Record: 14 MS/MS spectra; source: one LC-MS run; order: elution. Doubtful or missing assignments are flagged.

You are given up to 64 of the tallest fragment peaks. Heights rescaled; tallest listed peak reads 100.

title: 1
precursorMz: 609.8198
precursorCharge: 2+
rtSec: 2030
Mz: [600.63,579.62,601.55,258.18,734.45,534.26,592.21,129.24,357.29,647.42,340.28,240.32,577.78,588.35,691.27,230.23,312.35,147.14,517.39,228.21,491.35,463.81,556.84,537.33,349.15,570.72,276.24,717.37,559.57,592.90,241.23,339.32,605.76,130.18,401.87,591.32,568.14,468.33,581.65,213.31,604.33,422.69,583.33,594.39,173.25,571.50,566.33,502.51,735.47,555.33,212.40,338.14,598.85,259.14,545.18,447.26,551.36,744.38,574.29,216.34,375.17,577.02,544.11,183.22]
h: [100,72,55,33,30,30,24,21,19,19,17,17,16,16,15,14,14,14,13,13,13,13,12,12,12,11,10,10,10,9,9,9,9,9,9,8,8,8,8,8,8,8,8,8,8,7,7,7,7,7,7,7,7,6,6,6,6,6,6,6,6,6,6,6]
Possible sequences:
1) QEVQSLSK(carb)EK [90%]
Mods: carbamylation on K8 | Calculated monoisotopic mass: 1217.6252 Da | Precursor mass error: -0.1 ppm | Bond coverage: 8 of 9 | Source protein: Dihydropyrimidinase-related protein 3 (Dpysl3, Q62188)
Matched peaks:
ion	m/z
y1	147.14
a2	230.23
b2	258.18
y2	276.24
b3-NH3	340.28
b3	357.29
y3	447.26
b4-NH3	468.33
y4	534.26
b5-NH3	555.33
precursor-H2O++	600.63
y5	647.42
y6-NH3	717.37
y6	734.45
y6 isotope	735.47
a7	744.38

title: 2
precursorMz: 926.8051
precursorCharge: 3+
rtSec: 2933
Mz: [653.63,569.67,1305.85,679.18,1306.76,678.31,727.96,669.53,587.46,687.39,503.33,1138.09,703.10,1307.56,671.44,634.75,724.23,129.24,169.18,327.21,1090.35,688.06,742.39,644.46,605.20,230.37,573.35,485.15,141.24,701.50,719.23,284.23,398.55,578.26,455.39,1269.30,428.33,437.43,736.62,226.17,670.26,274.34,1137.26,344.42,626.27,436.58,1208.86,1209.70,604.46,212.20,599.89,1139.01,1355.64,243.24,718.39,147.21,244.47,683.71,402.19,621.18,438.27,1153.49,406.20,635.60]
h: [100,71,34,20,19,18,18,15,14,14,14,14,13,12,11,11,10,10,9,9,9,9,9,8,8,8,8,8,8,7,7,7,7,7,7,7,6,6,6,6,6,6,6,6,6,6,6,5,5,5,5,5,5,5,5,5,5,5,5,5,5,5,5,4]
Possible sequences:
1) TKGDTPASAAGDTLSVPAPAVQHEDTIK isolated at M+1 [90%]
Mods: none | Calculated monoisotopic mass: 2776.3879 Da | Bond coverage: 9 of 27
Matched peaks:
ion	m/z
y1-H2O	129.24
y1	147.21
b2-H2O	212.20
b2	230.37
b4	402.19
b5	503.33
y16+++ or y10++	569.67
b13++ or y5-H2O	587.46
y5 or y11++	605.20
b14-H2O++	634.75
y12++	653.63
b7	671.44
b15-H2O++	678.31
b15++	687.39
y13++ or y21+++	703.10
b16-H2O++	727.96
y6	742.39
y23++	1138.09
y11	1208.86
y12	1305.85
y12 isotope	1306.76
b15-H2O	1355.64

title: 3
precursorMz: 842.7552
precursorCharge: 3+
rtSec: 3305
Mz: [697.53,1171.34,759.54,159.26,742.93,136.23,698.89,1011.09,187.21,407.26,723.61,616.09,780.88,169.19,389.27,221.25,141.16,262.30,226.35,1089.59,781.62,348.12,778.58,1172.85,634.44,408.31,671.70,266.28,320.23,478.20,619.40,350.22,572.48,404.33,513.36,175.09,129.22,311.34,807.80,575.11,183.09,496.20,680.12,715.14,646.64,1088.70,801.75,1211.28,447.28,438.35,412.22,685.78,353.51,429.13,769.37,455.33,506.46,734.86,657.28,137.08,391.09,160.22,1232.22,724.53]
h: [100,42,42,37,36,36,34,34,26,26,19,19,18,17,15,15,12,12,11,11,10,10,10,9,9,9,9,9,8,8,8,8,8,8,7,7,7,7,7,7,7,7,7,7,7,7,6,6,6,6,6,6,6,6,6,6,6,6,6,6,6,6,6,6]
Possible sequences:
1) SVYGVTDETQSQ(deam)SPVHIPSQPIR [45%]
2) SVYGVTDETQ(deam)SQSPVHIPSQPIR [40%]
3) SVYGVTDETQSQSPVHIPSQPIR isolated at M+1 [10%]
Source protein: Regulator of G-protein signaling 6 (Rgs6, Q9Z2H2)
Matched peaks (first sequence):
ion	m/z
Imm-Y	136.23
a2	159.26
b2-H2O	169.19
y1	175.09
b2	187.21
b3	350.22
b4-H2O	389.27
b4	407.26
b4 isotope	408.31
b5	506.46
y4	513.36
y10++	572.48
y11++	616.09
y12-H2O++	671.70
y6	697.53
y21+++	780.88
b15-H2O++	781.62
y18++	1011.09
y22-H2O++	1211.28

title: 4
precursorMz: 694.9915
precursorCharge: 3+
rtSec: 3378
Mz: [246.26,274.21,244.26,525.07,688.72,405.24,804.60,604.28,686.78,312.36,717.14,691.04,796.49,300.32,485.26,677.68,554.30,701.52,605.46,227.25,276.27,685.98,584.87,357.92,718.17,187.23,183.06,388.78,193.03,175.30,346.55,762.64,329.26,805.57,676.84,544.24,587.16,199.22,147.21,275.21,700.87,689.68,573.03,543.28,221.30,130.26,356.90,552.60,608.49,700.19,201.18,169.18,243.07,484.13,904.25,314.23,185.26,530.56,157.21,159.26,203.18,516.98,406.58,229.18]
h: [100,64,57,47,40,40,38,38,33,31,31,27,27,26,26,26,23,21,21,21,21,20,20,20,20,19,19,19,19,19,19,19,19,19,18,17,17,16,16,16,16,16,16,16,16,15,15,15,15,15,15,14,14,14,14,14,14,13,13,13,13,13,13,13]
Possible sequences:
1) C(cam)LMSPENSDPLFHLEHR isolated at M+1 [95%]
Mods: carbamidomethylation on C1 | Calculated monoisotopic mass: 2080.9459 Da | Bond coverage: 7 of 16 | Source protein: Guanylate cyclase soluble subunit beta-1 (Gucy1b1, O54865)
Matched peaks:
ion	m/z
y1	175.30
y3++	221.30
a2	246.26
b2	274.21
y2	312.36
b3	405.24
y8++	525.07
y4	554.30
precursor-H2O+++	688.72

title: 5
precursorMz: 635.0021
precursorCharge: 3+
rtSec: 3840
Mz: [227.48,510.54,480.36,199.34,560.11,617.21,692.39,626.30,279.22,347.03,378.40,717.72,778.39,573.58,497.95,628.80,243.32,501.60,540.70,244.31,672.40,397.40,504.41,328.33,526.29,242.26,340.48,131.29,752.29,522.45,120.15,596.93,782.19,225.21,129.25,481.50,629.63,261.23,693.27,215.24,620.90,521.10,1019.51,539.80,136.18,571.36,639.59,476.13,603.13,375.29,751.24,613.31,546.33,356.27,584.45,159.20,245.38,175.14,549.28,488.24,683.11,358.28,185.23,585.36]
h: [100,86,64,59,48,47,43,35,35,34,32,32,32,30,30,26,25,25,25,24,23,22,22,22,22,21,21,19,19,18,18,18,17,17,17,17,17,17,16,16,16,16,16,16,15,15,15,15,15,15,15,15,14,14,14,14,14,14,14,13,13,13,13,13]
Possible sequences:
1) LLIEDLSVPETPDPAHR isolated at M+1 [99%]
Mods: none | Calculated monoisotopic mass: 1900.9894 Da | Bond coverage: 10 of 16 | Source protein: Actin-binding LIM protein 1 (Ablim1, Q8K4G5)
Matched peaks:
ion	m/z
y1	175.14
a2	199.34
b2	227.48
y6++	347.03
y7++	397.40
y4	480.36
y4 isotope	481.50
y9++	510.54
y10++	560.11
b5	584.45
precursor-H2O+++	628.80
y6	692.39
y6 isotope	693.27
y13++	717.72
y14++	782.19
y9	1019.51

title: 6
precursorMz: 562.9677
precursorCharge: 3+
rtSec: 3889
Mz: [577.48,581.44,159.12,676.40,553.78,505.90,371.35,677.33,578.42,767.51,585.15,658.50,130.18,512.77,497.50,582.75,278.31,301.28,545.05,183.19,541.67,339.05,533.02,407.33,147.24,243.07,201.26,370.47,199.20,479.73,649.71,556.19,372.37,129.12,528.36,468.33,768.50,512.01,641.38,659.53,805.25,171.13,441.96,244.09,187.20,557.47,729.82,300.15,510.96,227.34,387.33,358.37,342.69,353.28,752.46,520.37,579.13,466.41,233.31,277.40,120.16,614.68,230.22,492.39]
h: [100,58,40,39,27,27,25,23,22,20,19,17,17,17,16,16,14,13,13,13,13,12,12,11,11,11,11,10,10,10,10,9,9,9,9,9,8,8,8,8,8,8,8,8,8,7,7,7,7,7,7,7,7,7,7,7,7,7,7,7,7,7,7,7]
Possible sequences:
1) KLEPIWNEVGLEMK isolated at M+1 [75%]
2) KLEPIWN(deam)EVGLEMK [10%]
The 1 Da shift has two readings: isotope or deamidation.
Source protein: Protein disulfide-isomerase TMX3 (Tmx3, Q8BXZ1)
Matched peaks (first sequence):
ion	m/z
y1-NH3	130.18
y1	147.24
Imm-W	159.12
y2	278.31
y6++	339.05
b3-H2O	353.28
b3	371.35
y3	407.33
b4	468.33
b8++	505.90
y4	520.37
y5	577.48
y5 isotope	578.42
b5	581.44
y11++ or y6-H2O	658.50
y6	676.40
b6	767.51
b6 isotope	768.50

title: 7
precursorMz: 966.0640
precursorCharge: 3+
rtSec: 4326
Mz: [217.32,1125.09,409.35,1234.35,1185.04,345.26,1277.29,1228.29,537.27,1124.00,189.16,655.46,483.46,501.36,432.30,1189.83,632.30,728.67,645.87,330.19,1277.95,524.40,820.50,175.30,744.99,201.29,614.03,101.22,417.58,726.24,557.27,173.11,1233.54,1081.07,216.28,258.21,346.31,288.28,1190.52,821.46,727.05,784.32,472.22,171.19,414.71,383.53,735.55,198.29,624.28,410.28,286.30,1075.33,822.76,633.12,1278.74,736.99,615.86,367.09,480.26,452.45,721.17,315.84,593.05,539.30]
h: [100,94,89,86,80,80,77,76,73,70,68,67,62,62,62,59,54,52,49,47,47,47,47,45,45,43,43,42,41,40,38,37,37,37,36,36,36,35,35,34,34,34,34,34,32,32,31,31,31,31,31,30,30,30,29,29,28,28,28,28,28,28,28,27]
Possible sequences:
1) SEQSSMSIEFGQES(ph)PEHSLAMDFSR [35%]
2) SEQSSMSIEFGQESPEHS(ph)LAMDFSR [30%]
The doubt is over which residue is modified.
Matched peaks (first sequence):
ion	m/z
y1	175.30
a2	189.16
b3	345.26
y3	409.35
y3 isotope	410.28
b4	432.30
b5-H2O	501.36
y4	524.40
y5	655.46
y21+++	822.76
y19++	1124.00
y20++	1189.83

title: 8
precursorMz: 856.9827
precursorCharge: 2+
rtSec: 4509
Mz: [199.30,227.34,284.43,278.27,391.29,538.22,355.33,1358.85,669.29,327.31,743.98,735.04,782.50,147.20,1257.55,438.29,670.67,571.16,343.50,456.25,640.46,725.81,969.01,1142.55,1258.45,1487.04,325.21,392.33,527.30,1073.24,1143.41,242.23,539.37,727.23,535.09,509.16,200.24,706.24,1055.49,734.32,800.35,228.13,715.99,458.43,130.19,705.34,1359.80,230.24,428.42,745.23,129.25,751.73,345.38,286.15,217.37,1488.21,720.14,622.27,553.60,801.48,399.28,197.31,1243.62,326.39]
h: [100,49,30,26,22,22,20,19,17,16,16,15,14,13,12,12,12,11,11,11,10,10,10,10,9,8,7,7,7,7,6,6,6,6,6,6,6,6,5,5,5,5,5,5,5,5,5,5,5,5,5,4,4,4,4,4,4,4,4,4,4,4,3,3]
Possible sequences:
1) AITIAGIPQSIIEC(cam)VK [25%]
2) GDIGQ(deam)VRQILEKVEK [20%]
3) GDIGQVRQILEKVEK isolated at M+1 [5%]
4) GDIGQVRQ(deam)ILEKVEK [5%]
Matched peaks (first sequence):
ion	m/z
y1-NH3	130.19
y1	147.20
b3	286.15
b4	399.28
b6-H2O	509.16
b6	527.30
y4	535.09
b7	640.46
y9-H2O	1055.49
y11	1243.62

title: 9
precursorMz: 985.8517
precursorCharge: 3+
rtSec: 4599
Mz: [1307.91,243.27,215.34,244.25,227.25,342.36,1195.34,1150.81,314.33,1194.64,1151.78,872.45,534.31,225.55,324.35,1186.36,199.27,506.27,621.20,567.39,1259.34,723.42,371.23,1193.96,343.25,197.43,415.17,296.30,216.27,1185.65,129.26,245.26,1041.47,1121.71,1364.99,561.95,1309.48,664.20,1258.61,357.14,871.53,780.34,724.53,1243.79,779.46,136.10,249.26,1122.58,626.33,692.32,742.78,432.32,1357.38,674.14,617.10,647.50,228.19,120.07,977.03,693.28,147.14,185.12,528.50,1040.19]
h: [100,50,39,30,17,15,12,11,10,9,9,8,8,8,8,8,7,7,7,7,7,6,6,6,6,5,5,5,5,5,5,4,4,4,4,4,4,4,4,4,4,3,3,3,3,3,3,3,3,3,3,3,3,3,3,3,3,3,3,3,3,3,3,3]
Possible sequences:
1) EIVPESGYSASIDEINEADLVRPLLPK isolated at M+1 [50%]
2) EIVPESGYSASIDEIN(deam)EADLVRPLLPK [30%]
Source protein: Protein SON (Son, Q9QX47)
Matched peaks (first sequence):
ion	m/z
y1-H2O	129.26
Imm-Y	136.10
y1	147.14
a2	215.34
y2-NH3	227.25
b2	243.27
a3	314.33
b3-H2O	324.35
b3	342.36
y5	567.39
y6	723.42
y6 isotope	724.53
y10	1121.71
y10 isotope	1122.58
y21++	1150.81
y12	1364.99

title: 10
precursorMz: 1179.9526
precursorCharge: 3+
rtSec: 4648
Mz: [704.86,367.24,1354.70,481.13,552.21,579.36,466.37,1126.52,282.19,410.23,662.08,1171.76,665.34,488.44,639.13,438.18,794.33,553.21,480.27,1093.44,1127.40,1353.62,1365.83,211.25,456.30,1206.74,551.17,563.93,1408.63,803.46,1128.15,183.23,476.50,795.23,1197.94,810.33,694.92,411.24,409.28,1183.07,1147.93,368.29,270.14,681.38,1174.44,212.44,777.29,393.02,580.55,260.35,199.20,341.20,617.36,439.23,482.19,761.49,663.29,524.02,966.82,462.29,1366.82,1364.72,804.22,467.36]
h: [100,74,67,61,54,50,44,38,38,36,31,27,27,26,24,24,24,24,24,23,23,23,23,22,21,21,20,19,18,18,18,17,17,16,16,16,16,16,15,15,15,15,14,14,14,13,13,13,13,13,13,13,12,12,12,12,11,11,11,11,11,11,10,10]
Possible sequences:
1) EAVRPSAVGEGQGDPPGDVLPTPLAPMPLAEVELK isolated at M+1 [80%]
2) EAVRPSAVGEGQ(deam)GDPPGDVLPTPLAPMPLAEVELK [5%]
The 1 Da shift has two readings: isotope or deamidation.
Source protein: GRIP1-associated protein 1 (Gripap1, Q8VD04)
Matched peaks (first sequence):
ion	m/z
y2	260.35
b3-H2O	282.19
b4-H2O	438.18
b4	456.30
y4	488.44
y10++	563.93
y5	617.36
y13++	704.86
b8	810.33
b20++ or y18++	966.82
y10	1126.52
y10 isotope	1127.40
b14	1353.62

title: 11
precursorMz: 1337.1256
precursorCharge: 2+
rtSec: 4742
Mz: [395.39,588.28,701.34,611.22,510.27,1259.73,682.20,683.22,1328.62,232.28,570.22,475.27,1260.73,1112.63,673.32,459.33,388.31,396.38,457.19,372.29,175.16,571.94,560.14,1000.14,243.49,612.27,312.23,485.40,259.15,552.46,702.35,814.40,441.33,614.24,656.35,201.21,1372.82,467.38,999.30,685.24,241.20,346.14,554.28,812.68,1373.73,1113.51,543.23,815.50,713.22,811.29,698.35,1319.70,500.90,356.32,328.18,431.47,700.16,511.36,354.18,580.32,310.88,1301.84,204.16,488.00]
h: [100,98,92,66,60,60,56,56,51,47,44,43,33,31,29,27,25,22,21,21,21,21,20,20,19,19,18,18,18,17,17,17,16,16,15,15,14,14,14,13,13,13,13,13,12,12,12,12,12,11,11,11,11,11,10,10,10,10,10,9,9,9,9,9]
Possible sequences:
1) LSEEEILEN(deam)QDLFLTSEATDYGR [50%]
2) LSEEEILENQ(deam)DLFLTSEATDYGR [30%]
3) LSEEEILENQDLFLTSEATDYGR isolated at M+1 [15%]
Source protein: Reticulocalbin-2 (Rcn2, Q8BP92)
Matched peaks (first sequence):
ion	m/z
y1	175.16
b2	201.21
y2	232.28
b3-H2O	312.23
y3	395.39
y3 isotope	396.38
b4-H2O	441.33
b4	459.33
y4	510.27
y4 isotope	511.36
b5-H2O	570.22
b5	588.28
y5	611.22
y5 isotope	612.27
a6	673.32
y6	682.20
b6	701.34
b6 isotope	702.35
y7	811.29
b7	814.40
y9	999.30
y10	1112.63
y10 isotope	1113.51
y11	1259.73
y11 isotope	1260.73
precursor-H2O++	1328.62
y12	1372.82
y12 isotope	1373.73

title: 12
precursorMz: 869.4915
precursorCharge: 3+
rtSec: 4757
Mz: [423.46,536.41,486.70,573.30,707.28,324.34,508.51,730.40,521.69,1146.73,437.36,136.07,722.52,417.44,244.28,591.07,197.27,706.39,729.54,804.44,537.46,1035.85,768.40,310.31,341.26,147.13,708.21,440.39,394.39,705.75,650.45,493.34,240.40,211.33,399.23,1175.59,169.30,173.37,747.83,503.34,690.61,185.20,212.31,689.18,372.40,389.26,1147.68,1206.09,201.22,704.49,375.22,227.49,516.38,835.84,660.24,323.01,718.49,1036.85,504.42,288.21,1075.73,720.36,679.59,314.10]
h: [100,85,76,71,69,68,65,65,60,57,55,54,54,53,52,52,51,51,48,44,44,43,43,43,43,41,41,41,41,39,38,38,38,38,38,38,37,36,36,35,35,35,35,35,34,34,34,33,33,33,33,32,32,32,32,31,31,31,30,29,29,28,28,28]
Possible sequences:
1) VPLLLPNVSALESQIEM(ox)GNIVKPK isolated at M+1 [50%]
2) VPLLLPN(deam)VSALESQIEM(ox)GNIVKPK [15%]
3) VPLLLPNVSALESQIEM(ox)GN(deam)IVKPK [5%]
4) VPLLLPNVSALESQ(deam)IEM(ox)GNIVKPK [5%]
Matched peaks (first sequence):
ion	m/z
y1	147.13
a2	169.30
b2	197.27
y2	244.28
b3	310.31
y3	372.40
b4	423.46
b5	536.41
y19++	1035.85

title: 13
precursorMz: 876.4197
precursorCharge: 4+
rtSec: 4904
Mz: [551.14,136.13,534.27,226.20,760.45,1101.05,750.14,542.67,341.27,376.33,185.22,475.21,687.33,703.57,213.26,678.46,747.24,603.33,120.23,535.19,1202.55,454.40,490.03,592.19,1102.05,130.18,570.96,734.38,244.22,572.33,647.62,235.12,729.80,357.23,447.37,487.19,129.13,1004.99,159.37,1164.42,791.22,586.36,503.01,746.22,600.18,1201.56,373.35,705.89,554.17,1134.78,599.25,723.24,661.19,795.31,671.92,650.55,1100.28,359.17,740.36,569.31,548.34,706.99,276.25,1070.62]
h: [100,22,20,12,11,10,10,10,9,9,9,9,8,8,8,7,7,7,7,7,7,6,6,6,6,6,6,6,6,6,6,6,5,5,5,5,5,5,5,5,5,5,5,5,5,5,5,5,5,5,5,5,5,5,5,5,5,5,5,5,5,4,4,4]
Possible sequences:
1) LVYVC(cam)DPVMGDKWN(deam)GEGSMYVPQDLLPVYR isolated at M+1 [90%]
Mods: carbamidomethylation on C5 and deamidation on N14 | Calculated monoisotopic mass: 3500.6455 Da | Bond coverage: 9 of 29 | Source protein: Pyridoxal kinase (Pdxk, Q8K183)
Matched peaks:
ion	m/z
Imm-Y	136.13
a2	185.22
b2	213.26
b3	376.33
b4	475.21
y4	534.27
y4 isotope	535.19
y9++	551.14
b6	750.14
y6	760.45
b18++	1004.99
b19++	1070.62
b21++	1201.56

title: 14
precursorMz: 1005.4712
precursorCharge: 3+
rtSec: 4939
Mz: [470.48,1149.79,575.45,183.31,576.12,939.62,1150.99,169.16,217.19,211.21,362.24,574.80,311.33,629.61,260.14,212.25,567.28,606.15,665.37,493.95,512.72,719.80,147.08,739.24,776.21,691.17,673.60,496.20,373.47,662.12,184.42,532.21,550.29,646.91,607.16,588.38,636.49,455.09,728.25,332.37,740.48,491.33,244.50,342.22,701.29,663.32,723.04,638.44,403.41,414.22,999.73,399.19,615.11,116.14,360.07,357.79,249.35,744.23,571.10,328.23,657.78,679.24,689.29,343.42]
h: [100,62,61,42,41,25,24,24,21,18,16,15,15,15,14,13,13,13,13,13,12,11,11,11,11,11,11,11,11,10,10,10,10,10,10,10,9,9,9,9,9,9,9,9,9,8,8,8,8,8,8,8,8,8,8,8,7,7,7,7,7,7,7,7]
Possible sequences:
1) TM(ox)LEDLGMDDEGDDDPVPLPNVNAAILK isolated at M+1 [90%]
Mods: oxidation on M2 | Calculated monoisotopic mass: 3012.3944 Da | Bond coverage: 11 of 27 | Source protein: S-phase kinase-associated protein 1 (Skp1, Q9WTX5)
Matched peaks:
ion	m/z
y1	147.08
y2	260.14
b3	362.24
y3	373.47
y9++	470.48
b4	491.33
y11++	575.45
b5-H2O	588.38
b5	606.15
y6	629.61
y13++	673.60
b6-H2O	701.29
b7	776.21
y9	939.62
y11	1149.79

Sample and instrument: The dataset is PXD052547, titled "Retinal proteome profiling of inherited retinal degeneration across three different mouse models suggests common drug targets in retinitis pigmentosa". Species: Mus musculus. Experimental condition: material: retina; genotype: RhoP23H/WT heterozygous; health: retinitis pigmentosa model (autosomal dominant). Digestion: trypsin. Instrument used: Orbitrap Fusion Lumos. Fragmentation used: HCD. The fragment scans are low resolution (about ±0.5 m/z).